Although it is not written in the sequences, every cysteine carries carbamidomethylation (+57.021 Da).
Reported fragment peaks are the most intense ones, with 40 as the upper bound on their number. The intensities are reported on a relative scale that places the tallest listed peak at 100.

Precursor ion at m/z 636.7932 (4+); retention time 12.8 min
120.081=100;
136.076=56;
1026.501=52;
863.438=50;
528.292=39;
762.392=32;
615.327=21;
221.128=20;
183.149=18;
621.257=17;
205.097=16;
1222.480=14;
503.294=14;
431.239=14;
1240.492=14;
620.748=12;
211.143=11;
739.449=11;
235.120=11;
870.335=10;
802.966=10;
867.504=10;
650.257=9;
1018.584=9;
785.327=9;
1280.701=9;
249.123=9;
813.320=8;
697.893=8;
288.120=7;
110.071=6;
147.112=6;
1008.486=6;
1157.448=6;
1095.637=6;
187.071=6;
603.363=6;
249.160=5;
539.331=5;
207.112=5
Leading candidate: FSDHYYGTGETFLYTFSPHFK (prob. 0.99)
Modified residues: none
Chemical formula: C123H158N26O34
Monoisotopic mass: 2543.1434 Da
Intensity explained: 75%
Bonds covered: 11 of 20
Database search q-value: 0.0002
Measured neutral mass: 2543.144 Da
Order taken from the database: F1-Y5, T8-E10, T11-L13, H19-F20
Marked peaks:
110.071: imm. H
120.081: imm. F
136.076: imm. Y
147.112: y1
187.071: internal-GE
207.112: a2
221.128: internal-TF-CO
235.120: internal-PH
249.123: internal-TF
288.120: internal-TGE
431.239: y3
528.292: y4
615.327: y5
620.748: b11-H2O²⁺
650.257: b5
762.392: y6
785.327: a6
813.320: b6
863.438: y7
870.335: b7
1008.486: y8-H2O
1026.501: y8
1157.448: b10
1240.492: b11-H2O

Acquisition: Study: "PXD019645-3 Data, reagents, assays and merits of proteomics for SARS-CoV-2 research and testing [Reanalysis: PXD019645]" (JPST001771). Experimental condition: material: cells. Proteolytic enzyme: trypsin. The spectra were recorded on Orbitrap Fusion Lumos.